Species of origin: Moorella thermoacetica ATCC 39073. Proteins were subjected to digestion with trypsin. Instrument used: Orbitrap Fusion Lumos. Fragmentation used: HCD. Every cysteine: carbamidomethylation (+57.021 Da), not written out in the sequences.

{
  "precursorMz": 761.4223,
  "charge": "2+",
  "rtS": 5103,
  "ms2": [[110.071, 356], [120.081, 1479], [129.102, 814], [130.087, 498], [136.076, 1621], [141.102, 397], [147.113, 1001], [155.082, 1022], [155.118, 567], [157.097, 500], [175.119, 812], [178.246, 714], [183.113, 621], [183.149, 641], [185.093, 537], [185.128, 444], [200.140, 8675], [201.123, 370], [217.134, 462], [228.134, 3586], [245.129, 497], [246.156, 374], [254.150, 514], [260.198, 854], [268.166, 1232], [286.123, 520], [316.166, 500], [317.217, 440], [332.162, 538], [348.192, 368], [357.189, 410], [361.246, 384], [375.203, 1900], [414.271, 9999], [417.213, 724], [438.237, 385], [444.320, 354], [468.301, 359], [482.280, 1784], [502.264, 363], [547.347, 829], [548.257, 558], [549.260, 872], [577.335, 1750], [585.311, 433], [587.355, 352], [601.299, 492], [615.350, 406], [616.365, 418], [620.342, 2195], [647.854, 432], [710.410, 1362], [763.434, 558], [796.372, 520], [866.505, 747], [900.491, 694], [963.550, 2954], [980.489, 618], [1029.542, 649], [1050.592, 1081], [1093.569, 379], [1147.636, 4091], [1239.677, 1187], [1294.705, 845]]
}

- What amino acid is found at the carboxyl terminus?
  Lysine (K).

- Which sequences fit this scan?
  NIFPSPGVYSVTLK, probability 0.99

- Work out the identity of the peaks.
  {"147.113": "y1+", "260.198": "y2+", "361.246": "y3+", "547.347": "y5+", "710.410": "y6+", "866.505": "y8+", "963.550": "y9+", "482.280": "y9++", "1050.592": "y10+", "1147.636": "y11+", "1294.705": "y12+", "647.854": "y12++", "228.134": "b2+", "375.203": "b3+", "129.102": "y1-H2O+", "130.087": "y1-NH3+", "357.189": "b3-H2O+", "200.140": "a2+", "155.082": "int(PG)", "157.097": "int(GV)", "183.113": "int(VT-H2O)", "185.093": "int(PS)", "201.123": "int(VT)", "217.134": "int(FP-CO)", "245.129": "int(FP)", "254.150": "int(PGV)", "332.162": "int(FPS)", "417.213": "int(PGVY)", "438.237": "int(PSPGV)", "601.299": "int(PSPGVY)", "120.081": "immonium F", "136.076": "immonium Y"}